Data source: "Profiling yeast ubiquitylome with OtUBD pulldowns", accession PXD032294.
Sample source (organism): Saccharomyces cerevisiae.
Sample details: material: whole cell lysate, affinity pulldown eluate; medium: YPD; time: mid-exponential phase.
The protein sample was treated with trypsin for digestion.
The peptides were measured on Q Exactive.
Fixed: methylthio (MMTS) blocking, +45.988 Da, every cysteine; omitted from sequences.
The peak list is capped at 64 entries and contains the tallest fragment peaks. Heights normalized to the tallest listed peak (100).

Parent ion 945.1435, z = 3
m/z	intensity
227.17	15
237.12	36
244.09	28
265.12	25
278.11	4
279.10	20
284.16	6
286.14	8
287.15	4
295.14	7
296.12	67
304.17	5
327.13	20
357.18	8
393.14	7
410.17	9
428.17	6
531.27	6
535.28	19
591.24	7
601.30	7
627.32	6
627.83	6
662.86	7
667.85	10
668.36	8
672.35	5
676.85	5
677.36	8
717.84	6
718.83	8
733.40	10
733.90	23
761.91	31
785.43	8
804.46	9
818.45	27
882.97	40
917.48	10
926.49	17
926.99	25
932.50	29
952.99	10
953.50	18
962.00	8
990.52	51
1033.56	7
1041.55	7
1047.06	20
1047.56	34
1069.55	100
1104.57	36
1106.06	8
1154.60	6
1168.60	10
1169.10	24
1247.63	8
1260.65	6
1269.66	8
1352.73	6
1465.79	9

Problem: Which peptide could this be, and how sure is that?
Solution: {"FRAPEALFHPSVLGLESAGIDQTTYN": "99%"}

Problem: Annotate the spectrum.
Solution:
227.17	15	n/a
237.12	36	internal TY-28
244.09	28	internal DQ
265.12	25	internal TY
278.11	4	y2-18
279.10	20	y2-17
284.16	6	internal PSV
286.14	8	internal GID
287.15	4	b2-17
295.14	7	n/a
296.12	67	y2
304.17	5	b2
327.13	20	n/a
357.18	8	internal IDQ
393.14	7	n/a
410.17	9	n/a
428.17	6	n/a
531.27	6	n/a
535.28	19	b9^2+
591.24	7	n/a
601.30	7	b5
627.32	6	b11^2+
627.83	6	n/a
662.86	7	n/a
667.85	10	b12-18^2+
668.36	8	b12-17^2+
672.35	5	b6
676.85	5	b12^2+
677.36	8	b12^2+ 13C
717.84	6	n/a
718.83	8	n/a
733.40	10	b13^2+
733.90	23	n/a
761.91	31	b14^2+
785.43	8	b7
804.46	9	n/a
818.45	27	b15^2+
882.97	40	b16^2+
917.48	10	b17-18^2+
926.49	17	b17^2+
926.99	25	b17^2+ 13C
932.50	29	b8
952.99	10	b18-18^2+
953.50	18	b18-17^2+
962.00	8	b18^2+
990.52	51	b19^2+
1033.56	7	n/a
1041.55	7	a9
1047.06	20	b20^2+
1047.56	34	b20^2+ 13C
1069.55	100	b9
1104.57	36	b21^2+
1106.06	8	n/a
1154.60	6	n/a
1168.60	10	b22^2+
1169.10	24	b22^2+ 13C
1247.63	8	n/a
1260.65	6	b24-18^2+
1269.66	8	b24^2+
1352.73	6	b12
1465.79	9	b13

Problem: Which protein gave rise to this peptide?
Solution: Actin (ACT1, P60010), residues 255 to 280.

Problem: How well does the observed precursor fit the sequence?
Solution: Expected m/z 945.1434; deviation +0.1 ppm.

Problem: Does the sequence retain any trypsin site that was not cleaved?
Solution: 1; cleavage was missed after R2.